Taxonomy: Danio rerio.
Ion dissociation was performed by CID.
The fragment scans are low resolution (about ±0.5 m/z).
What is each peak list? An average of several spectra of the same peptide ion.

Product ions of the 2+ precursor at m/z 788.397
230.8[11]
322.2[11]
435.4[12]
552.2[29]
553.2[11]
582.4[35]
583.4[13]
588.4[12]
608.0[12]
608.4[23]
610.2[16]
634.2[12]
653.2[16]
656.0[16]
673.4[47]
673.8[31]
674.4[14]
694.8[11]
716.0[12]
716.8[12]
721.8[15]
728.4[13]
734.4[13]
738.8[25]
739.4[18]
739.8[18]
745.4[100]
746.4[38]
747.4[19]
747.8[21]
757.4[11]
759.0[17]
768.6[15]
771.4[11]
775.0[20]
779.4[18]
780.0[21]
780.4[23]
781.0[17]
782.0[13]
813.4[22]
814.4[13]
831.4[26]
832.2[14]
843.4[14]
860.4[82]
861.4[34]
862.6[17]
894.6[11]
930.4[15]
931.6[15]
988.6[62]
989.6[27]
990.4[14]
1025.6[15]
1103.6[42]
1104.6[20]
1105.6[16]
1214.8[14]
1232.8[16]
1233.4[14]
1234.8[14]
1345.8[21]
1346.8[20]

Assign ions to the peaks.
322.2 y2 | 435.4 y3 | 582.4 y4 | 583.4 y4 isotope | 588.4 b5 | 673.4 y10^2+ | 728.4 y5-NH3 | 745.4 y5 | 746.4 y5 isotope | 779.4 parent-H2O^2+ | 813.4 b7-H2O | 831.4 b7 | 843.4 y6-NH3 | 860.4 y6 | 861.4 y6 isotope | 988.6 y7 | 989.6 y7 isotope | 1103.6 y8 | 1104.6 y8 isotope | 1345.8 y10 | 1346.8 y10 isotope

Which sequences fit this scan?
{"VMLEDKDYFLFR": "99%"}

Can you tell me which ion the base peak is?
The annotation at m/z 745.4 is y5, which stands for the last 5 residues (YFLFR), charge 1+.